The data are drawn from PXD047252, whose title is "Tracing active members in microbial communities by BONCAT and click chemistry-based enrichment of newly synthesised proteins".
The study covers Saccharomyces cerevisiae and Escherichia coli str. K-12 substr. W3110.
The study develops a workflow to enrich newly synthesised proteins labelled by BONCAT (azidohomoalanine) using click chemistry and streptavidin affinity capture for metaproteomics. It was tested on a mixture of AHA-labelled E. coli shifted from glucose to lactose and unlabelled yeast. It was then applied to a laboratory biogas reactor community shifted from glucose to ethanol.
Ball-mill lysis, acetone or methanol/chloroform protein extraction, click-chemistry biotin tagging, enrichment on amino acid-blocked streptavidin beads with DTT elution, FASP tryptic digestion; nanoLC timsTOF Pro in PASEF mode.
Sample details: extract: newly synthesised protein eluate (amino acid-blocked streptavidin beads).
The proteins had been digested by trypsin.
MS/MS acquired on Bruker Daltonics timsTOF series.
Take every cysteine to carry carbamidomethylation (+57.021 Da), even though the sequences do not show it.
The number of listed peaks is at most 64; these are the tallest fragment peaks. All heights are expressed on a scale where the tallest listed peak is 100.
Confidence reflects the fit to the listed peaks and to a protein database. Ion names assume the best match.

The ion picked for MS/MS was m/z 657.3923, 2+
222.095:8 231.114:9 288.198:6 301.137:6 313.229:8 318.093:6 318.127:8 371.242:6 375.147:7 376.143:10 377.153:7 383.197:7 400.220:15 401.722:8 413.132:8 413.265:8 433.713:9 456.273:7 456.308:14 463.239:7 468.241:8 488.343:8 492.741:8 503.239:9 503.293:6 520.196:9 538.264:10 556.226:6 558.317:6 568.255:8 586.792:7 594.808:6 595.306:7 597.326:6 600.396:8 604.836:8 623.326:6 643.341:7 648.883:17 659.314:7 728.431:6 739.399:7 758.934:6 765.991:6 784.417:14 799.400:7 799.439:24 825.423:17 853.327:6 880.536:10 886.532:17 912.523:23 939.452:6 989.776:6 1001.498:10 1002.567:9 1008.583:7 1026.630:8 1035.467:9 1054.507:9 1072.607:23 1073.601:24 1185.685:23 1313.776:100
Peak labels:
b_3: 313.23
b_8 2+: 400.22
parent-NH3 2+: 648.88
b_8: 799.44
y_9: 886.53
b_9: 912.52
b_10-NH3: 1008.58
y_11: 1072.61
y_11 iso1: 1073.60
y_12: 1185.69
Putative peptide: KLADSGLNIIAAK
ID confidence: very high, 99%
Modifications: none | Chemical formula: C58H104N16O18 | Mass error: -1.1 ppm | Share of listed intensity explained: 26% | Bond coverage: 6 of 12 | Protein match: Succinate--CoA ligase [ADP-forming] subunit beta (sucC, P0A838) | Species: Escherichia coli | Measured neutral mass: 1312.770 Da | Stretches of unproven order: S5-N8, I10-K13